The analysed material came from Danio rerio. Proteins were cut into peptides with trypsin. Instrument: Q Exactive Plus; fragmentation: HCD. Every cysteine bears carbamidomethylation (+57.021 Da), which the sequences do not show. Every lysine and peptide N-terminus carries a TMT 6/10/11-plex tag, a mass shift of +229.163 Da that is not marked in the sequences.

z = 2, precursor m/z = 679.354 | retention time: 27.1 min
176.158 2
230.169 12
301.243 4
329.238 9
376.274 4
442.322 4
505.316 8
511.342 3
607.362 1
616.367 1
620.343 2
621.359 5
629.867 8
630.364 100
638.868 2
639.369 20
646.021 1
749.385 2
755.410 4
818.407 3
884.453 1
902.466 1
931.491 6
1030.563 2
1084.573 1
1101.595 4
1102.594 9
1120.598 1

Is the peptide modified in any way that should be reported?
Yes, this peptide carries phosphorylation on S3.

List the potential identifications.
VIS[Phospho]EDEK [confident]

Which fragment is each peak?
376.274 → y1
505.316 → y2
620.343 → y3
749.385 → y4
329.238 → b1
442.322 → b2
818.407 → y5-H3PO4
931.491 → y6-H3PO4
511.342 → b3-H3PO4
755.410 → b5-H3PO4
884.453 → b6-H3PO4
301.243 → a1
630.364 → precursor-H3PO4 2+
230.169 → cleaved tag